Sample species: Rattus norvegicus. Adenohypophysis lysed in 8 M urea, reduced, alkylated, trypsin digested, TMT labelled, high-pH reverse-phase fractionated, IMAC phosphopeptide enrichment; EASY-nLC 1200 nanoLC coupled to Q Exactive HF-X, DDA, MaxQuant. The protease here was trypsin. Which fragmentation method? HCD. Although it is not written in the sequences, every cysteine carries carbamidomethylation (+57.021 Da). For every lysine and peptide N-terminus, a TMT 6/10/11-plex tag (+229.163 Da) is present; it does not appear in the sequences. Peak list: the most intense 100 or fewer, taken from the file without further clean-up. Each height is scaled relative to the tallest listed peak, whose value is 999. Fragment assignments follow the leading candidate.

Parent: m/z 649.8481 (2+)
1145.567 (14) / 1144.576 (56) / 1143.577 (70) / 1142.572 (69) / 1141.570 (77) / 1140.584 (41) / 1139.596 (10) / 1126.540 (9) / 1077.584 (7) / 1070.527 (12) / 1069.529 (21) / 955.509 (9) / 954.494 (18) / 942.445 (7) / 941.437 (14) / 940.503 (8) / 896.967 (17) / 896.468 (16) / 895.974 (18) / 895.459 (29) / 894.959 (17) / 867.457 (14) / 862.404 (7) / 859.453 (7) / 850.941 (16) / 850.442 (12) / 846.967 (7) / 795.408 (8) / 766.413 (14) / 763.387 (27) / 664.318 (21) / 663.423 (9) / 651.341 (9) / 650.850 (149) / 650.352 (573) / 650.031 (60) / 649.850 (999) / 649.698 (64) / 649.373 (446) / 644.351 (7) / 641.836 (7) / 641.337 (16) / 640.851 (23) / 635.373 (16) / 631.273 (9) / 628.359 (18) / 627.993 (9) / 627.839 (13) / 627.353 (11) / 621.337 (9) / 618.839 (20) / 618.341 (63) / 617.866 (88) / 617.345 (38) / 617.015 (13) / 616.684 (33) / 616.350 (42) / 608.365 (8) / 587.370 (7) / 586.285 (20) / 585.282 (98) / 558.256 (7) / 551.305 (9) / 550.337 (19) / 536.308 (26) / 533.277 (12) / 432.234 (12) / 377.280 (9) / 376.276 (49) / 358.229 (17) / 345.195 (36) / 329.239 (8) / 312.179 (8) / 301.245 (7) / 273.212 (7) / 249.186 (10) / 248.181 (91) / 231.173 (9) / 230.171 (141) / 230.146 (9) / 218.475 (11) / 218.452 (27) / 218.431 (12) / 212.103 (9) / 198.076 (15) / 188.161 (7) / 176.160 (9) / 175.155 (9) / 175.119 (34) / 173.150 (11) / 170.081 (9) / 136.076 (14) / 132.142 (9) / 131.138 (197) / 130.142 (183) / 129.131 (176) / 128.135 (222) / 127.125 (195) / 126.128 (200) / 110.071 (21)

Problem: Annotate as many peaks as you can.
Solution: 376.276 [y1 +K], 536.308 [y2 +C], 635.373 [y3 +V], 766.413 [y4 +M], 867.457 [y5 +T], 954.494 [y6 +S], 345.195 [b1 +D], 432.234 [b2 +S], 533.277 [b3 +T], 664.318 [b4 +M], 763.387 [b5 +V], 618.341 [y3-NH3], 850.442 [y5-NH3], 640.851 [p-H2O^2], 641.337 [p-NH3^2], 649.850 [p^2], 230.171 [cleaved tag], 126.128 [reporter ion], 127.125 [reporter ion], 128.135 [reporter ion], 129.131 [reporter ion], 130.142 [reporter ion], 131.138 [reporter ion], 132.142 [reporter ion 13C], 231.173 [cleaved tag 13C], 377.280 [y1 13C], 641.836 [p-NH3^2 13C], 650.352 [p^2 13C], 650.850 [p^2 13C2]

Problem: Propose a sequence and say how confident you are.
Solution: DSTMVCK
Confidence: 99%

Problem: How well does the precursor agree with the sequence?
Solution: The calculated m/z equals 649.8461; accordingly, the error equals +3.1 ppm.